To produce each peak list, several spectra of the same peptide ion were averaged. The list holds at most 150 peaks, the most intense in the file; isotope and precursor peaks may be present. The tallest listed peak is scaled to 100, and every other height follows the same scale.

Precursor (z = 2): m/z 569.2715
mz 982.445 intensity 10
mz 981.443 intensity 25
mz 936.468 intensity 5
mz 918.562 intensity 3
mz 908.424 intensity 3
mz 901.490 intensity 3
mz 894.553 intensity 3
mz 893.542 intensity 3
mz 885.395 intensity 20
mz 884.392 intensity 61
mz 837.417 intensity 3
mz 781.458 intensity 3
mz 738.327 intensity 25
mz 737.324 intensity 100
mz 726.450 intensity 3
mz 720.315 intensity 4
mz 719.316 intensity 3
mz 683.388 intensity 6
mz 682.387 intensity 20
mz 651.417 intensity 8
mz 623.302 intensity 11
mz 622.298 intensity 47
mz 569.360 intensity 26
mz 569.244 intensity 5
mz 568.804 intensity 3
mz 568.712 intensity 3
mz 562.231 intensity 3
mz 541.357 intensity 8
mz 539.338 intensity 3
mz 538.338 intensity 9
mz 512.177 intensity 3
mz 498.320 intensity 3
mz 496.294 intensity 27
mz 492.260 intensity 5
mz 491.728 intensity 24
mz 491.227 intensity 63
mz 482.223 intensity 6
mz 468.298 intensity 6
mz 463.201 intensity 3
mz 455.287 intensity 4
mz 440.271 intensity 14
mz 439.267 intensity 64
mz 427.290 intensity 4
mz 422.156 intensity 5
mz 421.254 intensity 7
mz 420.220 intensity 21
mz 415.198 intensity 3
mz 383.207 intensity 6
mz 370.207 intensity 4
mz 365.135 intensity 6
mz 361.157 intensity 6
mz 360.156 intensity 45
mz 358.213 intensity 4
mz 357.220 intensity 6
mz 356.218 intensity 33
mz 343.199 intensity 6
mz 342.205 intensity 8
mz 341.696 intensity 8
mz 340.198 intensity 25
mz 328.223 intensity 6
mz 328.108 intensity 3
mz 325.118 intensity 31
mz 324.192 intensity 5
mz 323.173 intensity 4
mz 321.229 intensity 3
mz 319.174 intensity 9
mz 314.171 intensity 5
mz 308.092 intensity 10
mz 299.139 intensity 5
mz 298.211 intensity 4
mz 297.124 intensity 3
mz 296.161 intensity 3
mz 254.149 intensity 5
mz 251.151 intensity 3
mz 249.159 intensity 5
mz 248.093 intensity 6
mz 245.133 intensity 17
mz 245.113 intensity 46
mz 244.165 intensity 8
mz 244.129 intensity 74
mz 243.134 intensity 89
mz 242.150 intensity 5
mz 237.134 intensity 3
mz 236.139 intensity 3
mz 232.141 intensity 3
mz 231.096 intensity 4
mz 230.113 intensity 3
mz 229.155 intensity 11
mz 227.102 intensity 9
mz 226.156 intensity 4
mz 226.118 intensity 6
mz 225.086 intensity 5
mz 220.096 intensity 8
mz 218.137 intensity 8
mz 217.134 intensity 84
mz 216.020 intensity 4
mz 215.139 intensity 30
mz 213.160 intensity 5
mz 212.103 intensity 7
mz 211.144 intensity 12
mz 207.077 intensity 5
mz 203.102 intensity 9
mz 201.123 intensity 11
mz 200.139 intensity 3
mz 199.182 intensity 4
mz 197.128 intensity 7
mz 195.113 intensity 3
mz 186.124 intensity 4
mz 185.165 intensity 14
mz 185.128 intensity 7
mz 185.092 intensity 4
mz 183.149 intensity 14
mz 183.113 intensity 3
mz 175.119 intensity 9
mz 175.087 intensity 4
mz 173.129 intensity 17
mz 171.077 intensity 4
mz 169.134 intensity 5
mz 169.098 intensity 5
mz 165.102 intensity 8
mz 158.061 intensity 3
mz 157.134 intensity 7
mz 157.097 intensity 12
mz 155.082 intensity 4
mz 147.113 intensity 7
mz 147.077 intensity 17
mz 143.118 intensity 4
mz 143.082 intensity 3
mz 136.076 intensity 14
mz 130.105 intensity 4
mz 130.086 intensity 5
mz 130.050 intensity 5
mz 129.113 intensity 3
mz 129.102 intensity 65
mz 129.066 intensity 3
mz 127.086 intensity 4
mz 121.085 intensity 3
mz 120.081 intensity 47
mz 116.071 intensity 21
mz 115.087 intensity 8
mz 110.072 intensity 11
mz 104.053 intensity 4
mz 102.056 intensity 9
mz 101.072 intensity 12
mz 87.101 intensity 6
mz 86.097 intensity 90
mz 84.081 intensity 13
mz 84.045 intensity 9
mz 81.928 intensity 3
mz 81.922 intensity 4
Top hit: GVPFDMATSGR
Est. probability: 99%
Alternatives: none
Modified residues: none | Theoretical neutral mass: 1136.5284 Da | Matched intensity: 33% | From protein: Agmatinase (speB, P60651) | Position in protein: 39-49 | Organism: Escherichia coli
Ion assignments:
ion	m/z
immonium M	104.053
immonium F	120.081
immonium F iso1	121.085
a2+	129.102
immonium R	129.113
b2+	157.097
y1+	175.119
a3+	226.156
y2+	232.141
b3-H2O+	236.139
b3+	254.149
y3+	319.174
internal PFD	360.156
internal PFD iso1	361.157
b4-H2O+	383.207
y4+	420.220
y9-H2O++	482.223
y9++	491.227
y9++ iso1	491.728
internal PFDMA	562.231
y6+	622.298
y6+ iso1	623.302
y7-H2O+	719.316
y7+	737.324
y7+ iso1	738.327
y8+	884.392
y8+ iso1	885.395
y9+	981.443
y9+ iso1	982.445

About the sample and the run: The sample comes from Escherichia coli. Fragmented by HCD.